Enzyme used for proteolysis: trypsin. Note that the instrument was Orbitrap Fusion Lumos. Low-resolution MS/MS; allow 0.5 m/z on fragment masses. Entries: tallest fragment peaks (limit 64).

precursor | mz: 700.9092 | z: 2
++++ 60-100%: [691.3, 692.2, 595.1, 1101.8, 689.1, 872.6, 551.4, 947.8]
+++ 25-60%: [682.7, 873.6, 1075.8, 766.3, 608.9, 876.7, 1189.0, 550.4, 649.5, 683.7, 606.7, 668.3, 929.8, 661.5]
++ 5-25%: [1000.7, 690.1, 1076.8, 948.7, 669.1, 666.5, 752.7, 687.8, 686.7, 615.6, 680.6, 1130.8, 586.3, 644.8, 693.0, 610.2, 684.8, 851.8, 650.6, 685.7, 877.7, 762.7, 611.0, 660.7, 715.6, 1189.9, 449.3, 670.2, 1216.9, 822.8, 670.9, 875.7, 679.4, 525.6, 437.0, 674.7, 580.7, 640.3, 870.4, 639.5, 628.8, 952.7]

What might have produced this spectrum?
1. IVIQANIVTSGTGK, firm, 99%

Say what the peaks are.
y5 at 449.3 | b5 at 525.6 | y6 at 550.4 | y12++ at 595.1 | b6 at 639.5 | y13++ at 644.8 | y7 at 649.5 | y7 iso1 at 650.6 | b7 at 752.7 | y8 at 762.7 | b8 at 851.8 | y9 at 876.7 | y9 iso1 at 877.7 | y10 at 947.8 | y10 iso1 at 948.7 | b9 at 952.7 | y11 at 1075.8 | y11 iso1 at 1076.8 | y12 at 1189.0 | y12 iso1 at 1189.9

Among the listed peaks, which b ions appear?
b5, b6, b7, b8 and b9.

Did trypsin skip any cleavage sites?
It has none.

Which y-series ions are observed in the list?
y5, y6, y7, y8, y9, y10, y11, y12 and y13.

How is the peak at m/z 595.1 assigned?
The signal at m/z 595.1 corresponds to y12++, namely the last 12 residues (IQANIVTSGTGK), charge 2+.